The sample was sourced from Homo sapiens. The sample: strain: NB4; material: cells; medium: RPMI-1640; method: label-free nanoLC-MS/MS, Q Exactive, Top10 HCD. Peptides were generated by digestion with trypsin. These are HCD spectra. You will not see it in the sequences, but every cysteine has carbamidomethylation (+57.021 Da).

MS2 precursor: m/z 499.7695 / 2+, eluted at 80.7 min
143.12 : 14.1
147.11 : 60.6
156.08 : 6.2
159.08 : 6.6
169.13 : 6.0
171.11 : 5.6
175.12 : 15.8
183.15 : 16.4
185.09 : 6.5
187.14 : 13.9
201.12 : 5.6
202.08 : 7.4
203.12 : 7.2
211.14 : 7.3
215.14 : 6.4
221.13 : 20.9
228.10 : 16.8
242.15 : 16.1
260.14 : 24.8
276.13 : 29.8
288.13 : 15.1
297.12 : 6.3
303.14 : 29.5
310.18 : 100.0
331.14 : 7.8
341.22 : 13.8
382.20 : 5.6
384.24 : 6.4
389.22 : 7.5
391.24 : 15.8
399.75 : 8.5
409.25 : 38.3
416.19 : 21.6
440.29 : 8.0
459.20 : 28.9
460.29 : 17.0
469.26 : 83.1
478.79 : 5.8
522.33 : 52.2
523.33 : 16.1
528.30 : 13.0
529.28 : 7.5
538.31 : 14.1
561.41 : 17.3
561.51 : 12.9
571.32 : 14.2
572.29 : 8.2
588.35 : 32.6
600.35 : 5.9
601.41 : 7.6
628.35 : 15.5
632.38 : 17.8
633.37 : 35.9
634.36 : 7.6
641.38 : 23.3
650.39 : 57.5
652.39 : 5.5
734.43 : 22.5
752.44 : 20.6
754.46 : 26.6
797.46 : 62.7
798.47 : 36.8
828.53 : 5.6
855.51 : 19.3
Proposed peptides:
1) [Carbamyl]-GTFQIVYK	very strong
PTMs: carbamylation on the N-terminus
Precursor error: +1.2 ppm
Intensity explained: 38%
Bond coverage: 6 of 7
Source protein: THUMP domain-containing protein 1 (THUMPD1, Q9NXG2)
Position in protein: 194-201
Measured neutral mass: 997.524 Da
Order taken from the database: G1-T2
Peak assignments:
143.12 : 14.1 = ?
147.11 : 60.6 = y1+
156.08 : 6.2 = ?
159.08 : 6.6 = ?
169.13 : 6.0 = ?
171.11 : 5.6 = ?
175.12 : 15.8 = ?
183.15 : 16.4 = ?
185.09 : 6.5 = ?
187.14 : 13.9 = ?
201.12 : 5.6 = ?
202.08 : 7.4 = b2+
203.12 : 7.2 = ?
211.14 : 7.3 = ?
215.14 : 6.4 = ?
221.13 : 20.9 = ?
228.10 : 16.8 = ?
242.15 : 16.1 = ?
260.14 : 24.8 = ?
276.13 : 29.8 = ?
288.13 : 15.1 = ?
297.12 : 6.3 = ?
303.14 : 29.5 = ?
310.18 : 100.0 = y2+
331.14 : 7.8 = b3-H2O+
341.22 : 13.8 = int QIV
382.20 : 5.6 = ?
384.24 : 6.4 = ?
389.22 : 7.5 = ?
391.24 : 15.8 = y3-H2O+
399.75 : 8.5 = ?
409.25 : 38.3 = y3+
416.19 : 21.6 = ?
440.29 : 8.0 = ?
459.20 : 28.9 = b4-H2O+
460.29 : 17.0 = ?
469.26 : 83.1 = ?
478.79 : 5.8 = ?
522.33 : 52.2 = y4+
523.33 : 16.1 = ?
528.30 : 13.0 = ?
529.28 : 7.5 = ?
538.31 : 14.1 = ?
561.41 : 17.3 = ?
561.51 : 12.9 = ?
571.32 : 14.2 = ?
572.29 : 8.2 = b5-H2O+
588.35 : 32.6 = ?
600.35 : 5.9 = ?
601.41 : 7.6 = ?
628.35 : 15.5 = ?
632.38 : 17.8 = ?
633.37 : 35.9 = y5-NH3+
634.36 : 7.6 = ?
641.38 : 23.3 = ?
650.39 : 57.5 = y5+
652.39 : 5.5 = ?
734.43 : 22.5 = ?
752.44 : 20.6 = ?
754.46 : 26.6 = ?
797.46 : 62.7 = y6+
798.47 : 36.8 = ?
828.53 : 5.6 = ?
855.51 : 19.3 = ?